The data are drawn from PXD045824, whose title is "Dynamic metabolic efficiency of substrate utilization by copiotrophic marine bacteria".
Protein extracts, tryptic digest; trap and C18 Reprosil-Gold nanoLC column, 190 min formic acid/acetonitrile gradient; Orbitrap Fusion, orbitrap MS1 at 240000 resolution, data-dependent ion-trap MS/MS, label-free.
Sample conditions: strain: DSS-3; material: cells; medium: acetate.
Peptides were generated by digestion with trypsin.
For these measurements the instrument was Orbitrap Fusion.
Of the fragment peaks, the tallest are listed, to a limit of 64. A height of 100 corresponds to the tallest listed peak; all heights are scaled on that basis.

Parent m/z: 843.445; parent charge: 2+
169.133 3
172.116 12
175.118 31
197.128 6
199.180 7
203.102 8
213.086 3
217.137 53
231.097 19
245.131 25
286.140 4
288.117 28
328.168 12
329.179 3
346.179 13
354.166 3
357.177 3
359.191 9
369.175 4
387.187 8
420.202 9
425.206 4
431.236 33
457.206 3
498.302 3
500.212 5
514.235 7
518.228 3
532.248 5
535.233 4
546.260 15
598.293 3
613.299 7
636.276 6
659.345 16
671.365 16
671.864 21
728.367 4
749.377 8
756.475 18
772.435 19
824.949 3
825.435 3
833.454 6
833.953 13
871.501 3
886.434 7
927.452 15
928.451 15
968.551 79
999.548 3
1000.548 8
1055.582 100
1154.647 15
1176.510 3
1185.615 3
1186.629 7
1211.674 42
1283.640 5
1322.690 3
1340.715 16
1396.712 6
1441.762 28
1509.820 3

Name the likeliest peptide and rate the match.
1) MITEGVSPVLIDNAAR 99%

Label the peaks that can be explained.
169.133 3 internal PV-CO
172.116 12 unassigned
175.118 31 y1
197.128 6 internal PV
199.180 7 unassigned
203.102 8 internal TE-CO
213.086 3 internal TE-H2O
217.137 53 a2
231.097 19 internal TE
245.131 25 b2
286.140 4 internal EGV
288.117 28 internal TEG
328.168 12 b3-H2O
329.179 3 unassigned
346.179 13 b3
354.166 3 unassigned
357.177 3 unassigned
359.191 9 unassigned
369.175 4 unassigned
387.187 8 internal TEGV
420.202 9 unassigned
425.206 4 unassigned
431.236 33 y4
457.206 3 b4-H2O
498.302 3 unassigned
500.212 5 unassigned
514.235 7 b5-H2O
518.228 3 unassigned
532.248 5 b5
535.233 4 unassigned
546.260 15 y5
598.293 3 unassigned
613.299 7 b6-H2O
636.276 6 unassigned
659.345 16 y6
671.365 16 unassigned
671.864 21 unassigned
728.367 4 unassigned
749.377 8 unassigned
756.475 18 unassigned
772.435 19 y7
824.949 3 unassigned
825.435 3 unassigned
833.454 6 unassigned
833.953 13 unassigned
871.501 3 y8
886.434 7 unassigned
927.452 15 unassigned
928.451 15 unassigned
968.551 79 y9
999.548 3 unassigned
1000.548 8 unassigned
1055.582 100 y10
1154.647 15 y11
1176.510 3 unassigned
1185.615 3 unassigned
1186.629 7 unassigned
1211.674 42 y12
1283.640 5 unassigned
1322.690 3 unassigned
1340.715 16 y13
1396.712 6 unassigned
1441.762 28 y14
1509.820 3 unassigned
Looks chimeric with: LLDRGEAGDNIGALLR, charge 2, m/z 841.96; its peaks: b4 498.302, y7 756.475, b9 927.452, y12 1185.615